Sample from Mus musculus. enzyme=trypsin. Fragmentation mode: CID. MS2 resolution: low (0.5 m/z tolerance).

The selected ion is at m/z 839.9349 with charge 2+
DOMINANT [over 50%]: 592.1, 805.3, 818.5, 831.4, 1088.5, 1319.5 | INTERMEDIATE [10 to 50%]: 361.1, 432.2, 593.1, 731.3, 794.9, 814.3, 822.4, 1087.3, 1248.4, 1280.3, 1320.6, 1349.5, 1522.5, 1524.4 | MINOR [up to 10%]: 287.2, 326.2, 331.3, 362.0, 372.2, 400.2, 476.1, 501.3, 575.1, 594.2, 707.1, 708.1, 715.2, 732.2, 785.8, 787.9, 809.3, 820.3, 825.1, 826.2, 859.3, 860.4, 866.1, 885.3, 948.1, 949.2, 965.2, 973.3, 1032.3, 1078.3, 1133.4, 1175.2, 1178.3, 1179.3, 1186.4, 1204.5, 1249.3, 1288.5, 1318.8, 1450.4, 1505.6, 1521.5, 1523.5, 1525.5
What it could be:
1. [TMT6plex]-GITTEQLDSLGC[Carbamidomethyl]R: 99%
Precursor error: -0.4 ppm; Matched intensity: 15%; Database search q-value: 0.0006; Protein match: Queuine tRNA-ribosyltransferase catalytic subunit 1 (Qtrt1, Q9JMA2); Protein positions: 56-68; Taxon: Mus musculus; Observed mass: 1677.855 Da
Labelled peaks: {"b1": 287.2, "a2": 372.2, "b2": 400.2, "b3": 501.3, "y5-NH3": 575.1, "y5": 592.1, "y6": 707.1, "b5": 731.3, "y7": 820.3, "b6": 859.3, "y8": 948.1, "b8": 1087.3, "y10": 1178.3}